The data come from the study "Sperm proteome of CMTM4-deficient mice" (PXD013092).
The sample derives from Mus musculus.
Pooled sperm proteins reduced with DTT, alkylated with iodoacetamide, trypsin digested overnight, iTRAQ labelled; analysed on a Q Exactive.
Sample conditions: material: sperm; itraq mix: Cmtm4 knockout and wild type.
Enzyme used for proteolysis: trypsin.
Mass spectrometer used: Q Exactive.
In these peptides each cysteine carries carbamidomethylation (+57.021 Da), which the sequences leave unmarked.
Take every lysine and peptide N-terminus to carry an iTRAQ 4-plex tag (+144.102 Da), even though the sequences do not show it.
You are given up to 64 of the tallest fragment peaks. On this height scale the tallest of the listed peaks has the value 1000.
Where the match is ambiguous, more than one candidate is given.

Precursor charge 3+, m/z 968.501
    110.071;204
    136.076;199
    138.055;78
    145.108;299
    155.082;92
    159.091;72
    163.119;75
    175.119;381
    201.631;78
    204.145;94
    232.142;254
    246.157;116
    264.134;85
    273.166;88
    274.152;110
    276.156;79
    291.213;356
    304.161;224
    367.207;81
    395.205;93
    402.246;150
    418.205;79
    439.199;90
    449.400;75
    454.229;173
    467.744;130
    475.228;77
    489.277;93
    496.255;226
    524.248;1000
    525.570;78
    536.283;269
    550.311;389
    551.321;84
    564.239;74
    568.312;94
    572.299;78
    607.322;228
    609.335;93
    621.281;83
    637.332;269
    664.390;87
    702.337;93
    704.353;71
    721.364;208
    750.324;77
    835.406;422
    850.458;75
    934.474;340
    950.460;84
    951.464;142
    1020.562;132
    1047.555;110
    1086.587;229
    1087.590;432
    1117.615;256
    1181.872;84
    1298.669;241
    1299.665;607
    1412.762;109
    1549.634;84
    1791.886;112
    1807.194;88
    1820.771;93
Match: DLYANNVLSGGTTMYPGIADRMQK
Probability: 0.90
Formula: C120[13C]6H203N33[15N]2O39S2 | Theoretical neutral mass: 2902.4561 Da | Bond coverage: 8 of 23 | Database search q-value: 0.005 | Measured neutral mass: 2902.481 Da | Residues whose order the peaks leave open: D1-Y3, S9-R21, M22-Q23
Peaks accounted for:
    110.071;204 (unknown)
    136.076;199 (Imm-Y)
    138.055;78 (unknown)
    145.108;299 (intact tag)
    155.082;92 (unknown)
    159.091;72 (unknown)
    163.119;75 (unknown)
    175.119;381 (unknown)
    201.631;78 (unknown)
    204.145;94 (unknown)
    232.142;254 (a1)
    246.157;116 (unknown)
    264.134;85 (unknown)
    273.166;88 (unknown)
    274.152;110 (unknown)
    276.156;79 (unknown)
    291.213;356 (y1)
    304.161;224 (unknown)
    367.207;81 (unknown)
    395.205;93 (unknown)
    402.246;150 (y2-NH3)
    418.205;79 (unknown)
    439.199;90 (unknown)
    449.400;75 (unknown)
    454.229;173 (internal PGIAD)
    467.744;130 (unknown)
    475.228;77 (unknown)
    489.277;93 (unknown)
    496.255;226 (unknown)
    524.248;1000 (unknown)
    525.570;78 (unknown)
    536.283;269 (b3)
    550.311;389 (y3)
    551.321;84 (unknown)
    564.239;74 (unknown)
    568.312;94 (unknown)
    572.299;78 (unknown)
    607.322;228 (b4)
    609.335;93 (unknown)
    621.281;83 (unknown)
    637.332;269 (unknown)
    664.390;87 (unknown)
    702.337;93 (unknown)
    704.353;71 (unknown)
    721.364;208 (b5)
    750.324;77 (unknown)
    835.406;422 (b6)
    850.458;75 (unknown)
    934.474;340 (b7)
    950.460;84 (unknown)
    951.464;142 (unknown)
    1020.562;132 (unknown)
    1047.555;110 (b8)
    1086.587;229 (unknown)
    1087.590;432 (unknown)
    1117.615;256 (unknown)
    1181.872;84 (unknown)
    1298.669;241 (unknown)
    1299.665;607 (unknown)
    1412.762;109 (unknown)
    1549.634;84 (unknown)
    1791.886;112 (unknown)
    1807.194;88 (unknown)
    1820.771;93 (unknown)